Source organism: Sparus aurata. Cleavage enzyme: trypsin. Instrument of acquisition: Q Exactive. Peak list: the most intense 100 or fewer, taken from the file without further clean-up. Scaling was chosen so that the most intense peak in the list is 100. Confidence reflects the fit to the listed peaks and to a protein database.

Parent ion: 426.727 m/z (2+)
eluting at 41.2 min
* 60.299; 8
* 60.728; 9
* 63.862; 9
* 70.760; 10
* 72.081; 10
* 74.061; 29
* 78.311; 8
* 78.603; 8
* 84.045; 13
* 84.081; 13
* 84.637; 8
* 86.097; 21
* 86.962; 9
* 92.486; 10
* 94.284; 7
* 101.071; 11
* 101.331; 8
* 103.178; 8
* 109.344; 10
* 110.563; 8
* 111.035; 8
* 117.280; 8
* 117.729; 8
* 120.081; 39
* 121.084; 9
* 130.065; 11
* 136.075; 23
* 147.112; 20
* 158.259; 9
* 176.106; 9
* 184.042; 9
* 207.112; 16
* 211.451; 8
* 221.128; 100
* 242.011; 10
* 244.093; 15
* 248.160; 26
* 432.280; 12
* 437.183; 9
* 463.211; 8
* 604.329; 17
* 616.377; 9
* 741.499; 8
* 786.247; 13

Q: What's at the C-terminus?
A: K = lysine.

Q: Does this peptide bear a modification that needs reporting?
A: No, there is none to report.

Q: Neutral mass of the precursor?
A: That works out to 851.439 Da: (m/z − 1.00728) × 2.

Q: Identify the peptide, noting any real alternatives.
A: TFGDALTK
Certainty: 95%
Close rivals: -

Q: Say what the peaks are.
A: 74.061 = a1, 84.081 = Imm-K-NH3, 86.097 = Imm-L/I, 120.081 = Imm-F, 121.084 = Imm-F M+1, 147.112 = y1, 221.128 = a2, 244.093 = GDA internal, 248.160 = y2, 432.280 = y4, 604.329 = y6

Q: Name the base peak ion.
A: m/z 221.128 is a2: the first 2 residues (TF), charge 1+, minus CO.

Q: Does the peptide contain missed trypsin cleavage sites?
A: Missed sites: 0.